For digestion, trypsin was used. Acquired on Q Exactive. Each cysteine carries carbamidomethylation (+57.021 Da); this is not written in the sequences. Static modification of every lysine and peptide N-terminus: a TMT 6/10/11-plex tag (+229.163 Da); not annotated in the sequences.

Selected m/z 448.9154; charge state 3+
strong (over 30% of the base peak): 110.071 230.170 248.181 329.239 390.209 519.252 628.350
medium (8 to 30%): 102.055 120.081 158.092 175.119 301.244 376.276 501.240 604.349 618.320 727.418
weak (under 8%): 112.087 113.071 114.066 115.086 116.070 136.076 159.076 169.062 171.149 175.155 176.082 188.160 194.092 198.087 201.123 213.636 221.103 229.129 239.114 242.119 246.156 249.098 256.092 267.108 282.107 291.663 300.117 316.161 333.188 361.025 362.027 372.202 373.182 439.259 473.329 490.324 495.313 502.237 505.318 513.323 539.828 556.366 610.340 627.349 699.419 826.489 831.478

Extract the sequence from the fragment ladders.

The uncharged mass of the precursor at m/z 448.9154 (3+) is 1343.724 Da.

y-ion ladder, read starting at the C-terminus, from H2O plus a proton (19.018):
y1 175.119: +156.101 = R
y2 246.156: +71.037 = A
y3 333.188: +87.032 = S
y4 390.209: +57.021 = G
y5 519.252: +129.043 = E
y6 618.320: +99.068 = V
Taking the last y ion from MH+ leaves 726.41 = a stretch of undetermined residues

b series, reading in from the N-terminus, initial value a proton (1.007):
b1 329.239: +328.232 = V with the terminal +229.16
b3 513.323: +184.084 = a gap that may be P + S (this step gives no order)
b4 628.350: +115.027 = D
b5 727.418: +99.068 = V
b6 826.489: +99.071 = V

Reading, N- to C-terminus: V<184.084>DVVEGSAR (unresolved stretches are given as masses).

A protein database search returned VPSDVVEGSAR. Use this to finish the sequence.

PS weighs 184.085, for the gap of 184.084.
Calculated mass 1343.725 Da; observed 1343.724 Da.

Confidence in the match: 0.99
What each peak is:
102.055  imm E
112.087  imm R-NH3
158.092  y1-NH3
159.076  int(SA)
175.119  y1
229.129  y2-NH3
230.170  tag ion
246.156  y2
282.107  int(PSD-H2O)
300.117  int(PSD)
301.244  a1
316.161  y3-NH3
329.239  b1
333.188  y3
372.202  y4-H2O
373.182  y4-NH3
390.209  y4
495.313  b3-H2O
501.240  y5-H2O
513.323  b3
519.252  y5
610.340  b4-H2O
618.320  y6
628.350  b4
699.419  a5
727.418  b5
826.489  b6